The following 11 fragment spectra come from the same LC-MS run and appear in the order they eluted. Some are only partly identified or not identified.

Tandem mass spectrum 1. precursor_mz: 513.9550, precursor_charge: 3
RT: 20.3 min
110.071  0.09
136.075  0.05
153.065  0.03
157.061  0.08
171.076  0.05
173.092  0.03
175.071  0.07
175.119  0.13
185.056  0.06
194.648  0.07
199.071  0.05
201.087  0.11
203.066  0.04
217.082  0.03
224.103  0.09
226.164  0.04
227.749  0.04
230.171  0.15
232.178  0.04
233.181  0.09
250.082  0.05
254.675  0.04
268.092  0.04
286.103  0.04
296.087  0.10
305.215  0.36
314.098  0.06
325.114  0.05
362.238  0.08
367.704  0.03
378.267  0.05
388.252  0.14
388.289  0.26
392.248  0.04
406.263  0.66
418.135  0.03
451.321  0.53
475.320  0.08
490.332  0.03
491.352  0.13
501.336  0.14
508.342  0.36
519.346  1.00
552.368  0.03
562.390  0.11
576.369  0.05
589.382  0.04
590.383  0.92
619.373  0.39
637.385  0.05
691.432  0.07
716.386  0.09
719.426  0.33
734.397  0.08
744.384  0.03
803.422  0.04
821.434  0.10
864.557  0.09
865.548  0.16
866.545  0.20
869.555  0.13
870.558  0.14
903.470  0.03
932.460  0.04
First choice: [TMTpro]-TLAESD[Dehydrated]EGK[TMTpro], likely; alternatively [TMTpro]-TLAESDE[Dehydrated]GK[TMTpro], unlikely
The peaks do not settle the modification site.
Explained peaks under the best match: 157.061 [internal SD[Dehydrated]-CO] | 173.092 [internal AE-CO] | 185.056 [internal SD[Dehydrated]] | 199.071 [internal ES-H2O] | 201.087 [internal AE] | 217.082 [internal ES] | 226.164 [y1^2] | 254.675 [y2^2] | 296.087 [internal ESD[Dehydrated]-H2O] | 305.215 [tag ion] | 314.098 [internal ESD[Dehydrated]] | 367.704 [y4^2] | 378.267 [a1] | 406.263 [b1] | 451.321 [y1] | 490.332 [y2-H2O] | 491.352 [a2] | 501.336 [b2-H2O] | 508.342 [y2] | 519.346 [b2] | 562.390 [a3] | 590.383 [b3] | 619.373 [y3-H2O] | 637.385 [y3] | 691.432 [a4] | 716.386 [y4-H2O] | 719.426 [b4] | 734.397 [y4] | 803.422 [y5-H2O] | 821.434 [y5] | 903.470 [b6] | 932.460 [y6-H2O]

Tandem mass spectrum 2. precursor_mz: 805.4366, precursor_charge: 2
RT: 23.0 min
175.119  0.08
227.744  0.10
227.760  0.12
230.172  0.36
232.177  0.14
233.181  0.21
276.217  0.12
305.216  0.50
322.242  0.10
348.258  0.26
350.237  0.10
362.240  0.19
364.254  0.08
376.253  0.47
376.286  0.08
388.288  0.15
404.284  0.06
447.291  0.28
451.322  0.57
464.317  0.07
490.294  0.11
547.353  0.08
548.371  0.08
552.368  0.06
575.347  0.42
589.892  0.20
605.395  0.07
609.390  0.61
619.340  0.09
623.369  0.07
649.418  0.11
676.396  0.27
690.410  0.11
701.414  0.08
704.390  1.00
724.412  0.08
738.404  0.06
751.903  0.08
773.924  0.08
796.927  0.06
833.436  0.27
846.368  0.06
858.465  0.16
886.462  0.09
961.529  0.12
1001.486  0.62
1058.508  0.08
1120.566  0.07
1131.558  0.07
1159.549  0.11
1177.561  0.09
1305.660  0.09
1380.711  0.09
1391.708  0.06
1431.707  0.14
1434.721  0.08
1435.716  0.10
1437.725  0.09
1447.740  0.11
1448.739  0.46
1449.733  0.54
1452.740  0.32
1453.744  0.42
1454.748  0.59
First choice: [TMTpro]-GQEN[Ammonia-loss]GLDGTK[TMTpro], likely
Explained peaks: 305.216 [tag ion] | 362.240 [b1] | 451.322 [y1] | 490.294 [b2] | 552.368 [y2] | 609.390 [y3] | 619.340 [b3] | 724.412 [y4] | 796.927 [precursor-NH3^2] | 858.465 [a6] | 886.462 [b6] | 1001.486 [b7] | 1058.508 [b8] | 1120.566 [y8] | 1131.558 [a9] | 1159.549 [b9]

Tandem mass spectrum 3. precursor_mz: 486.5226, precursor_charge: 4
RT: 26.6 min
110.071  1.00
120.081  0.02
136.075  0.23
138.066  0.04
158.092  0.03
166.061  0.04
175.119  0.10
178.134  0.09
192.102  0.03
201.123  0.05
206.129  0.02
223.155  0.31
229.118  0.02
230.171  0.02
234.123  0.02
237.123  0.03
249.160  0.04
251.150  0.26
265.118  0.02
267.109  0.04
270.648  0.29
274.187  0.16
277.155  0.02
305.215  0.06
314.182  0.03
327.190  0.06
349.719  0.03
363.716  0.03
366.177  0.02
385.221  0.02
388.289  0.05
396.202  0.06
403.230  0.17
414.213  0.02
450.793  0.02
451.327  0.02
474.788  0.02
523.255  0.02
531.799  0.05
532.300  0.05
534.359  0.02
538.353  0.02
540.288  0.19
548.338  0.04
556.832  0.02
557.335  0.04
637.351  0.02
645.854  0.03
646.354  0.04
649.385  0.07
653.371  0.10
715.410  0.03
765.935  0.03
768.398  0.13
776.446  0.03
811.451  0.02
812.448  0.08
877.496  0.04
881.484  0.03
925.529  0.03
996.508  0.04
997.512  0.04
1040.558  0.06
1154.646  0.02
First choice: HLYTK[TMTpro]DIDIHEVR, confident
Explained peaks: 110.071 [imm. H] | 136.075 [imm. Y] | 158.092 [y1-NH3] | 175.119 [y1] | 201.123 [internal DI-CO] | 223.155 [a2] | 229.118 [internal DI] | 237.123 [internal YT-CO] | 249.160 [internal LY-CO] | 251.150 [b2] | 265.118 [internal YT] | 267.109 [internal HE] | 270.648 [y4^2] | 274.187 [y2] | 277.155 [internal LY] | 305.215 [tag ion] | 327.190 [y5^2] | 366.177 [internal DIH] | 385.221 [y3-H2O] | 396.202 [b3-H2O] | 403.230 [y3] | 414.213 [b3] | 531.799 [b6^2] | 532.300 [b6^2+i] | 534.359 [internal TK[TMTpro]] | 540.288 [y4] | 548.338 [internal K[TMTpro]D] | 645.854 [b8^2] | 646.354 [b8^2+i] | 649.385 [internal TK[TMTpro]D] | 653.371 [y5] | 768.398 [y6] | 776.446 [internal K[TMTpro]DID] | 812.448 [internal YTK[TMTpro]D] | 881.484 [y7] | 996.508 [y8] | 997.512 [y8+i]

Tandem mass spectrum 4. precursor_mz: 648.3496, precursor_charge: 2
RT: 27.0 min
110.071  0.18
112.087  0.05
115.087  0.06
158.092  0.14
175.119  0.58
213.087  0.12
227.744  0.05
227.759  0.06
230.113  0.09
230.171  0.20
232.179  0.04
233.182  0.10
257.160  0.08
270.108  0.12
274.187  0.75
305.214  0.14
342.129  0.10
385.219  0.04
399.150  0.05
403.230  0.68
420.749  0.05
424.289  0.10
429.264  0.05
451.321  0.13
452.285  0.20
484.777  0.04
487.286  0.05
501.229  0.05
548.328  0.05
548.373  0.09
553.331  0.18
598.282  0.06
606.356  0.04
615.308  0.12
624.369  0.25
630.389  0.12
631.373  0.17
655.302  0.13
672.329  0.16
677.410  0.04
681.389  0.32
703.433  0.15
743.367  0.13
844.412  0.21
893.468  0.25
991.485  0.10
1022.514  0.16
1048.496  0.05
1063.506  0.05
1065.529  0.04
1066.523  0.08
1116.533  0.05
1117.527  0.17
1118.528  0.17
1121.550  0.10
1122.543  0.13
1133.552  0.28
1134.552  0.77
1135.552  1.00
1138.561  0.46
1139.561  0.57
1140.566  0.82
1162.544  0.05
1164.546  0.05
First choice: [TMTpro]-FTAGPDEVR, confident
Explained peaks: 112.087 [imm. R-NH3] | 158.092 [y1-NH3] | 175.119 [y1] | 230.113 [internal TAG] | 257.160 [y2-NH3] | 270.108 [internal GPD] | 274.187 [y2] | 305.214 [tag ion] | 342.129 [internal PDE] | 385.219 [y3-H2O] | 399.150 [internal GPDE] | 403.230 [y3] | 424.289 [a1] | 452.285 [b1] | 501.229 [y4-NH3] | 553.331 [b2] | 598.282 [y5-NH3] | 606.356 [b3-H2O] | 615.308 [y5] | 624.369 [b3] | 655.302 [y6-NH3] | 672.329 [y6] | 681.389 [b4] | 743.367 [y7] | 844.412 [y8] | 893.468 [b6] | 1022.514 [b7]

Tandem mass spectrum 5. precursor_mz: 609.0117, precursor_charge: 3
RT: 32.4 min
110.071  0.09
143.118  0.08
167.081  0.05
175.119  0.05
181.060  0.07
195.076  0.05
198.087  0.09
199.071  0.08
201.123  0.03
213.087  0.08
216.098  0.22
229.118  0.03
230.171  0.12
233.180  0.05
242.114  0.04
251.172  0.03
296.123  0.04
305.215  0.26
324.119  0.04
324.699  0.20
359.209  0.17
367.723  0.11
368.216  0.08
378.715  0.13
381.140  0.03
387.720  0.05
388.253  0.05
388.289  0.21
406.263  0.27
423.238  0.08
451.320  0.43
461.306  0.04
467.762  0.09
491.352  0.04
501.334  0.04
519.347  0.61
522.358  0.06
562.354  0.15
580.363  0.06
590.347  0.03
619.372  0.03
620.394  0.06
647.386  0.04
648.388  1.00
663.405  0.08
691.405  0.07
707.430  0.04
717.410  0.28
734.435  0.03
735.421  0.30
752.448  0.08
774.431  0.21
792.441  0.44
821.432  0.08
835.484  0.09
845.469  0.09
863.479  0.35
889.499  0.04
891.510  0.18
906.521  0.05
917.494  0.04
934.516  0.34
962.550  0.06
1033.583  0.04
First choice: [TMTpro]-TLESQAVET[Dehydrated]EK[TMTpro], likely; alternatively [TMTpro]-TLESQAVETE[Dehydrated]K[TMTpro], unlikely
The peaks do not settle the modification site.
Explained peaks under the best match: 195.076 [internal ET[Dehydrated]-H2O] | 198.087 [internal SQ-H2O] | 201.123 [internal VE-CO] | 213.087 [internal ET[Dehydrated]] | 216.098 [internal SQ] | 229.118 [internal VE] | 305.215 [tag ion] | 387.720 [y4-H2O^2] | 406.263 [b1] | 451.320 [y1] | 491.352 [a2] | 501.334 [b2-H2O] | 519.347 [b2] | 562.354 [y2-H2O] | 580.363 [y2] | 620.394 [a3] | 648.388 [b3] | 663.405 [y3] | 707.430 [a4] | 717.410 [b4-H2O] | 735.421 [b4] | 774.431 [y4-H2O] | 792.441 [y4] | 835.484 [a5] | 845.469 [b5-H2O] | 863.479 [b5] | 891.510 [y5] | 906.521 [a6] | 917.494 [b6-NH3] | 934.516 [b6] | 962.550 [y6] | 1033.583 [b7]

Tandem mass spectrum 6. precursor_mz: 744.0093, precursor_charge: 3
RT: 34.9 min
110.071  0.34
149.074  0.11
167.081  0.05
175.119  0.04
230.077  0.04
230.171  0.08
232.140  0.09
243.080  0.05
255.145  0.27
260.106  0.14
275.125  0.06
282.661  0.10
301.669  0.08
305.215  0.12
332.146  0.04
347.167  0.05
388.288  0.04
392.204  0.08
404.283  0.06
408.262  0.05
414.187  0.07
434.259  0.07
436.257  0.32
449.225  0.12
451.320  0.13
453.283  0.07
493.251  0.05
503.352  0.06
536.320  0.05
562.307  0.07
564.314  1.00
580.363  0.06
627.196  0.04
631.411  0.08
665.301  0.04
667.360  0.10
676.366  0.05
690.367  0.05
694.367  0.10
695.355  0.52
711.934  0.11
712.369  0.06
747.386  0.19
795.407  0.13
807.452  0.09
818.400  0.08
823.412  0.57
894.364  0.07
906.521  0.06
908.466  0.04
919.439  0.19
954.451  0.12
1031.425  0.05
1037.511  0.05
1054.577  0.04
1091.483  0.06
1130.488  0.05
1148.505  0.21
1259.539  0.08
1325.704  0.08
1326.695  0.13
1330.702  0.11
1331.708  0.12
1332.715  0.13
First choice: [TMTpro]-MQMQMQGGDGDGGALGHHV, confident
Explained peaks: 110.071 [imm. H] | 230.077 [internal GGD] | 255.145 [y2] | 260.106 [internal QM] | 275.125 [internal HH] | 305.215 [tag ion] | 332.146 [internal GHH] | 392.204 [y3] | 408.262 [a1] | 436.257 [b1] | 449.225 [y4] | 536.320 [a2] | 562.307 [y5] | 564.314 [b2] | 667.360 [a3] | 690.367 [y7] | 695.355 [b3] | 747.386 [y8] | 823.412 [b4] | 919.439 [y10] | 954.451 [b5] | 1091.483 [y12] | 1130.488 [y13-H2O] | 1148.505 [y13] | 1259.539 [y14-NH3]

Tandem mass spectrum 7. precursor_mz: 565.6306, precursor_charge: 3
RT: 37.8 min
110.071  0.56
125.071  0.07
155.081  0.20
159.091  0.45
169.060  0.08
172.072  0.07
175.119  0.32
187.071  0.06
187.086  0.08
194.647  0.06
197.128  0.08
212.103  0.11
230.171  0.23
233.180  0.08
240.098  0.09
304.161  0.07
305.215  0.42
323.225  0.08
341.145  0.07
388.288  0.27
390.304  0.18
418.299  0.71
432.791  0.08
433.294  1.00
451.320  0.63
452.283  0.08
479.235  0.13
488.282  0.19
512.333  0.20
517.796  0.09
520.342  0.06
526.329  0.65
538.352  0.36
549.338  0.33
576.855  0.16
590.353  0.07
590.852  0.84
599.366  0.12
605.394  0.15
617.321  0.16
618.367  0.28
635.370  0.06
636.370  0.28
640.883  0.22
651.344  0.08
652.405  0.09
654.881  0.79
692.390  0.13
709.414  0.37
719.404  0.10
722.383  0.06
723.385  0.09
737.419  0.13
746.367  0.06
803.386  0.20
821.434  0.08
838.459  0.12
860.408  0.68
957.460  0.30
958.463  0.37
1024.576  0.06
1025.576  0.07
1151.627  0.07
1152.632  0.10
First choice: [TMTpro]-IMSTPGGEEAIER via the M+1 peak, confident
Explained peaks: 175.119 [y1] | 212.103 [internal PGG] | 304.161 [y2] | 305.215 [tag ion] | 341.145 [internal PGGE] | 390.304 [a1] | 418.299 [b1] | 479.235 [y9^2] | 488.282 [y4] | 549.338 [b2] | 617.321 [y5] | 636.370 [b3] | 719.404 [b4-H2O] | 737.419 [b4] | 746.367 [y6] | 803.386 [y7] | 860.408 [y8] | 957.460 [y9] | 958.463 [y9+i]

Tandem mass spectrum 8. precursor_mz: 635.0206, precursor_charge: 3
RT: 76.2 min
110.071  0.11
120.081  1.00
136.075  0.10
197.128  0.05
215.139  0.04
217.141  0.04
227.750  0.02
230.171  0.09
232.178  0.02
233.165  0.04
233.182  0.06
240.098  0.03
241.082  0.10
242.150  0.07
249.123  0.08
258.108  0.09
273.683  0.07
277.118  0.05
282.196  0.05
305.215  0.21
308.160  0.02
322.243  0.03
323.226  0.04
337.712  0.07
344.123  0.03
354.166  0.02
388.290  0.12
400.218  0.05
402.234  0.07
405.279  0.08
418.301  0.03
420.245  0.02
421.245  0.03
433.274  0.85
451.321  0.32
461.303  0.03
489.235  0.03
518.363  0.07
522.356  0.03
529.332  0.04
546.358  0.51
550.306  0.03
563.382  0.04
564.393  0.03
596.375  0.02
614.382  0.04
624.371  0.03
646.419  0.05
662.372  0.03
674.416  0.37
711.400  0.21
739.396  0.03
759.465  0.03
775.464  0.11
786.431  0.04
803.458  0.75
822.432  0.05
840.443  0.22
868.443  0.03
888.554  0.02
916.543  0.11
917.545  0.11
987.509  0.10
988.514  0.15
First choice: [TMTpro]-QLQEIFEN[Ammonia-loss]YK[TMTpro], likely
Explained peaks: 120.081 [imm. F] | 136.075 [imm. Y] | 240.098 [internal QE-H2O] | 242.150 [internal LQ] | 249.123 [internal FE-CO] | 258.108 [internal QE] | 277.118 [internal FE] | 305.215 [tag ion] | 405.279 [a1] | 433.274 [b1] | 451.321 [y1] | 518.363 [a2] | 529.332 [b2-NH3] | 546.358 [b2] | 596.375 [y2-H2O] | 614.382 [y2] | 646.419 [a3] | 674.416 [b3] | 711.400 [y3] | 775.464 [a4] | 786.431 [b4-NH3] | 803.458 [b4] | 822.432 [y4-H2O] | 840.443 [y4] | 888.554 [a5] | 916.543 [b5] | 917.545 [b5+i] | 987.509 [y5]

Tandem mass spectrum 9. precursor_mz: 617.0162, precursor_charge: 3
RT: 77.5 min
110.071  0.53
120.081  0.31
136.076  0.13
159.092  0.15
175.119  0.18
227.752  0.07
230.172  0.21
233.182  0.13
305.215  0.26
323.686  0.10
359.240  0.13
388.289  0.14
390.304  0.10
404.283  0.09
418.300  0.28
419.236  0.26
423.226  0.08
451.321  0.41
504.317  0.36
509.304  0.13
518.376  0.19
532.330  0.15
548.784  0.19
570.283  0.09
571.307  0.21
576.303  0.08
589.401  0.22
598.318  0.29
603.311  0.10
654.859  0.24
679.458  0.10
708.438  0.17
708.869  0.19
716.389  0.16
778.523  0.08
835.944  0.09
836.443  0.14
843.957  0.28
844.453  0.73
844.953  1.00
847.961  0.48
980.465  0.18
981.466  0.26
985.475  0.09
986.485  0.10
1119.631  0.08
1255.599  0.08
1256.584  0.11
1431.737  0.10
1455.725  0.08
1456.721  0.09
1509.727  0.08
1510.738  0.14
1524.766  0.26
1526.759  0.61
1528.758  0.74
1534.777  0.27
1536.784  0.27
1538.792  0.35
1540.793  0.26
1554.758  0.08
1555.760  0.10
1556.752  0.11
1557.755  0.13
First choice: [TMTpro]-LTGSVLEDAWK[TMTpro] plus a sodium ion in place of a proton (+21.982 Da), site not determined, unlikely
Explained peaks: 159.092 [imm. W] | 305.215 [tag ion] | 390.304 [a1] | 418.300 [b1] | 423.226 [y4^2] | 451.321 [y1] | 708.438 [y3] | 1431.737 [y10]

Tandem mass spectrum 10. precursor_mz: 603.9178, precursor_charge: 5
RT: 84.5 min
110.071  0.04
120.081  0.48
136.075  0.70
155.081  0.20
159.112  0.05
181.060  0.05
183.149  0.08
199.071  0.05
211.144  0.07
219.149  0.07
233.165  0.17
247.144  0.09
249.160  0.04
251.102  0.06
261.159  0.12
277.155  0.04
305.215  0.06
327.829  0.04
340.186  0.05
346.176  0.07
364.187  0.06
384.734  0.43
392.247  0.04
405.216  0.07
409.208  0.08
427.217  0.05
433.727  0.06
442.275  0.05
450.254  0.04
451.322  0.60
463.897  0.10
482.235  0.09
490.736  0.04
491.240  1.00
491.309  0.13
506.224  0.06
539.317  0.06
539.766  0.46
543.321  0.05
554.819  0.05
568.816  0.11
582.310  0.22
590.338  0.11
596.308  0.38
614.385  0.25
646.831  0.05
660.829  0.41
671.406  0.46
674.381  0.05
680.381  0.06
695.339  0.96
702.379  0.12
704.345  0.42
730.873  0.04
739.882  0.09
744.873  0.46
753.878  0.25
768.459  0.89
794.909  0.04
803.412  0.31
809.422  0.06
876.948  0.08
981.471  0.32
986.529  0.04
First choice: [TMTpro]-HTHEGDPLESVVFIYSMPGYK[TMTpro] via the M+1 peak, confident
Explained peaks: 110.071 [imm. H] | 120.081 [imm. F] | 136.075 [imm. Y] | 155.081 [internal PG] | 183.149 [internal PL-CO] | 211.144 [internal PL] | 219.149 [internal VF-CO] | 233.165 [internal FI-CO] | 247.144 [internal VF] | 249.160 [internal IY-CO] | 251.102 [internal YS] | 261.159 [internal FI] | 277.155 [internal IY] | 305.215 [tag ion] | 327.829 [b6^3] | 340.186 [internal PLE] | 346.176 [internal IYS-H2O] | 364.187 [internal IYS] | 384.734 [y4^2] | 405.216 [b4^2] | 427.217 [internal PLES] | 433.727 [b5^2] | 442.275 [b1] | 450.254 [y5^2] | 451.322 [y1] | 482.235 [b6-H2O^2] | 491.240 [b6^2] | 539.766 [b7^2] | 543.321 [b2] | 596.308 [b8^2] | 614.385 [y2] | 660.829 [b9^2] | 671.406 [y3] | 680.381 [b3] | 695.339 [b10-H2O^2] | 704.345 [b10^2] | 744.873 [b11-H2O^2] | 753.878 [b11^2] | 768.459 [y4] | 803.412 [b12^2] | 809.422 [b4] | 876.948 [b13^2] | 981.471 [b6] | 986.529 [y6]

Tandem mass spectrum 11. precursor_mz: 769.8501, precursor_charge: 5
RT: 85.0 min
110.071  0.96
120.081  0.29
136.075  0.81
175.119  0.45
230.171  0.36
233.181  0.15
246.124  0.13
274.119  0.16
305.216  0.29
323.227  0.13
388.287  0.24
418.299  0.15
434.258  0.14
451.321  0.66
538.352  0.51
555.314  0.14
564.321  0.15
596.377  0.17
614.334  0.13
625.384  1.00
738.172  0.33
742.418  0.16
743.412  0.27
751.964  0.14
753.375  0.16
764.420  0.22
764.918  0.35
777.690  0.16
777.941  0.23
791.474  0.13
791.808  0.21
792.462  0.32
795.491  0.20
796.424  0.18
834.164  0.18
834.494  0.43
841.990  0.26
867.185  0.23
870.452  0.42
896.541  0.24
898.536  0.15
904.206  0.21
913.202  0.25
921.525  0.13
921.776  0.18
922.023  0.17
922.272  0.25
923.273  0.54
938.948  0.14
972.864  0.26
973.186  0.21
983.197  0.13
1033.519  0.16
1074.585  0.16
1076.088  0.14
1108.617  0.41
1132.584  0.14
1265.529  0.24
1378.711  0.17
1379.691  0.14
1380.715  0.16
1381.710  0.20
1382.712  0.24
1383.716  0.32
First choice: [TMTpro]-ESYSVYVYK[TMTpro]VLK[TMTpro]QVHPDTGISSK[TMTpro] via the M+1 peak, confident
Explained peaks: 110.071 [imm. H] | 136.075 [imm. Y] | 305.216 [tag ion] | 434.258 [b1] | 451.321 [y1] | 538.352 [y2] | 614.334 [y9-H2O^2] | 625.384 [y3] | 753.375 [b4-H2O] | 791.474 [b12^3] | 791.808 [b12^3+i] | 795.491 [y5] | 834.164 [b13^3] | 834.494 [b13^3+i] | 867.185 [b14^3] | 870.452 [b5] | 896.541 [y6] | 1033.519 [b6] | 1108.617 [y8] | 1132.584 [b7]

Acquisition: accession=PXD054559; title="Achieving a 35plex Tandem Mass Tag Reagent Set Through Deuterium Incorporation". The sample originates from Homo sapiens. Experimental condition: material: cells. Proteolytic enzyme: trypsin. Fragmentation method: HCD.